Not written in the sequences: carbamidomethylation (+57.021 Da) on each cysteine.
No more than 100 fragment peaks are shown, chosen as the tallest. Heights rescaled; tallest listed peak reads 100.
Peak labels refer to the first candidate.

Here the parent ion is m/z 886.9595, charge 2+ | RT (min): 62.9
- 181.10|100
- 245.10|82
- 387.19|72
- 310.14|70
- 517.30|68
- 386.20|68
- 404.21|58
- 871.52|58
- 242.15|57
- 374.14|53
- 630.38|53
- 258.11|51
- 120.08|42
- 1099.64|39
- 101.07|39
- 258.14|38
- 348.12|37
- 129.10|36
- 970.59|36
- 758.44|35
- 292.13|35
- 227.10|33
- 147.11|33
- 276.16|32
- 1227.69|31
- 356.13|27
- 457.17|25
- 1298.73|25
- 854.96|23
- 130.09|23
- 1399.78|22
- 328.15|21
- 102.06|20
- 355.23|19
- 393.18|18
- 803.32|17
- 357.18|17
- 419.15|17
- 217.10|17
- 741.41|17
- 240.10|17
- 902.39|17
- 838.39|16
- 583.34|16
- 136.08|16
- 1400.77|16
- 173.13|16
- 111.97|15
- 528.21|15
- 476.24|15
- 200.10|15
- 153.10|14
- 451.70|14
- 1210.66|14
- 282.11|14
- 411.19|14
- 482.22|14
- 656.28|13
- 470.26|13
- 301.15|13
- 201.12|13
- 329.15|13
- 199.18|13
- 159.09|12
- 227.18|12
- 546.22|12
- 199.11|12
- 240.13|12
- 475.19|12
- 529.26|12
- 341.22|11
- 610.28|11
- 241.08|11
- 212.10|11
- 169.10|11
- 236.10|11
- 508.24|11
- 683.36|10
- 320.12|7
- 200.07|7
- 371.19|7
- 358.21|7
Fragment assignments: imm(Q) (101.07) | imm(E) (102.06) | y1-H2O (129.10) | y1-NH3 (130.09) | y1 (147.11) | b2-CH4SO (181.10) | int. PE-CO (199.11) | int. LI-CO (199.18) | int. AQ (200.10) | a2 (217.10) | int. PE (227.10) | int. LI (227.18) | int. QE-H2O (240.10) | int. LQ (242.15) | b2 (245.10) | int. QE (258.11) | y2-H2O (258.14) | y2 (276.16) | int. TAQ (301.15) | b3-CH4SO (310.14) | int. PET (328.15) | int. AQE (329.15) | int. VLQ (341.22) | int. LQL (355.23) | b3-H2O (356.13) | int. QEV (357.18) | int. IQE (371.19) | b3 (374.14) | y3-H2O (386.20) | y3-NH3 (387.19) | y3 (404.21) | b4-CH4SO (411.19) | b4-H2O (457.17) | int. QEVL (470.26) | b4 (475.19) | b5-CH4SO (482.22) | y4 (517.30) | b5-H2O (528.21) | b5 (546.22) | b6-CH4SO (610.28) | y5 (630.38) | y6-NH3 (741.41) | y6 (758.44) | b7 (803.32) | b8-CH4SO (838.39) | prec-CH4SO^2+ (854.96) | y7 (871.52) | b8 (902.39) | y8 (970.59) | y9 (1099.64) | y10-NH3 (1210.66) | y10 (1227.69) | y11 (1298.73) | y12 (1399.78)
Proposed sequence: M(ox)PETAQEVLQLIQEK - 99%
Modified residues: oxidation on M1 | Formula: C76H129N19O27S | Monoisotopic mass: 1771.9026 Da | Precursor error: +1.0 ppm | Share of listed intensity explained: 79% | Bonds covered: 13 of 14 | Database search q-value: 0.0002 | Precursor neutral mass: 1771.904 Da | Stretches of unproven order: M1-P2

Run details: Sample origin: Synechococcus elongatus PCC 7942 = FACHB-805. Sample details: strain: PCC 7942; material: isolated thylakoid membranes; genotype: wild type; medium: BG11; treatment: growth light (40 µmol photons m-2 s-1); time: 14 days. The proteins were cleaved with trypsin. MS/MS acquired on Q Exactive.